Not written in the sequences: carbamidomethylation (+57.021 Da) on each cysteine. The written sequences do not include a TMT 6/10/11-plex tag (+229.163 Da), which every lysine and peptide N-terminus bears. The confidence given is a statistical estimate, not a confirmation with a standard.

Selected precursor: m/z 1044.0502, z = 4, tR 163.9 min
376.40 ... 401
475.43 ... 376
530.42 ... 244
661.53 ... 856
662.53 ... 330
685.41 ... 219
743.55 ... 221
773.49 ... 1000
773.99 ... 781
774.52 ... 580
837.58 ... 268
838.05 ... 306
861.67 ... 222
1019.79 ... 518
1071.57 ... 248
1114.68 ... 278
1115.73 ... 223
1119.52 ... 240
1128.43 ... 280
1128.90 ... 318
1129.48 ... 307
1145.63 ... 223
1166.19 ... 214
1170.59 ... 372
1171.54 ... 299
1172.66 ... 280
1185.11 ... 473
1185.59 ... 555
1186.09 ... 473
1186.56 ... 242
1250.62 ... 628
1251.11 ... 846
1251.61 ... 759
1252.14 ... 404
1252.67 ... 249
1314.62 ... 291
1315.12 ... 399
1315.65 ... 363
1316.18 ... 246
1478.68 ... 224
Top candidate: ELSLAGNSLGDEGAQLLCESLLQPGCQLESLWVK 90%
Modified residues: only the fixed ones; Calculated mass: 4172.1539 Da; Precursor mass error: +4.3 ppm; Intensity explained: 47%; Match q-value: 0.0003; Organism: Bos taurus; Order not shown by the fragments: E1-A5, G6-L9, G10-A14, L16-L22, P24-E29, S30-L31
Marked peaks:
773.49	y11++
661.53	y3+
1251.11	b22++
1251.61	y19++
1185.11	b21-H2O++
376.40	y1+
1315.12	b23++
475.43	y2+
1315.65	y20++
662.53	y3+ isotope
1128.90	b20-H2O++
1114.68	b9+
837.58	y12++
1115.73	b9+ isotope
861.67	y5+
743.55	b5+

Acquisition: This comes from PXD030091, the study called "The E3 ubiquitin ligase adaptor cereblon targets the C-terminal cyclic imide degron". Species in the dataset: Homo sapiens and Bos taurus. The study maps C-terminal cyclic imide post-translational modifications in proteins and tests whether the E3 ligase adaptor cereblon recognises them as degrons. Proteomes of tissues (red blood cells, bovine lens) and human cell lines were profiled by TMT-labelled quantitative proteomics to see how cereblon regulates these modifications globally. Experimental condition: material: eye lens; extract: tryptic peptides, high-pH reversed-phase fraction; fraction: 4. Proteolysis was carried out with trypsin. Mass spectrometer: Orbitrap Fusion Lumos. Fragmentation method: CID. Low-resolution MS/MS; allow 0.5 m/z on fragment masses.